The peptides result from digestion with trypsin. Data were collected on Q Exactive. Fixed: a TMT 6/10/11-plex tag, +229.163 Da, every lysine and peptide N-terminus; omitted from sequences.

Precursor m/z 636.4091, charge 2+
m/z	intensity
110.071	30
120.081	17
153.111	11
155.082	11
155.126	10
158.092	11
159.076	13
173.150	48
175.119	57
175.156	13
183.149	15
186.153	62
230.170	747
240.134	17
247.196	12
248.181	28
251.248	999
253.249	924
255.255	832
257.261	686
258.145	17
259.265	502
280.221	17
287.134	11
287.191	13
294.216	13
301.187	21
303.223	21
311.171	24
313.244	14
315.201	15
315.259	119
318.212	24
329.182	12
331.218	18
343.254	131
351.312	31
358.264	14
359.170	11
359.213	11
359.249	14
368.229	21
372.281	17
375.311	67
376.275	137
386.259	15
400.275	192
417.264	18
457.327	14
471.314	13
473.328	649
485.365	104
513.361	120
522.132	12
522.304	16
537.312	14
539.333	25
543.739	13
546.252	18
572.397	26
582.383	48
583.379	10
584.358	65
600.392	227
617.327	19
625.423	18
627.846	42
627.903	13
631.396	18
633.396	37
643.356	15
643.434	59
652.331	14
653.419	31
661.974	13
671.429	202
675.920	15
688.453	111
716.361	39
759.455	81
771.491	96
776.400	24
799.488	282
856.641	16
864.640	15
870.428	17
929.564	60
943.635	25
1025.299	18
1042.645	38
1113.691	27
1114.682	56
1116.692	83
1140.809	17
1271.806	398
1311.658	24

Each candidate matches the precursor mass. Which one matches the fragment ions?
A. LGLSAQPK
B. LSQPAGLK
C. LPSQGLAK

Chosen: A (LGLSAQPK). Tally of matched b and y ions: 10 for A, 3 for B and 3 for C.

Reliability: 0.99
Fragment matches: 230.170 (whole tag), 240.134 (int(GLS-H2O)), 258.145 (int(GLS)), 287.134 (int(SAQ)), 315.259 (a1), 329.182 (int(GLSA)), 343.254 (b1), 358.264 (y1-H2O), 359.249 (y1-NH3), 372.281 (a2), 376.275 (y1), 400.275 (b2), 473.328 (y2), 485.365 (a3), 513.361 (b3), 572.397 (a4), 582.383 (b4-H2O), 583.379 (y3-H2O), 584.358 (y3-NH3), 600.392 (b4), 643.434 (a5), 653.419 (b5-H2O), 671.429 (b5), 759.455 (y5), 771.491 (a6), 799.488 (b6), 929.564 (y7), 1271.806 (parent)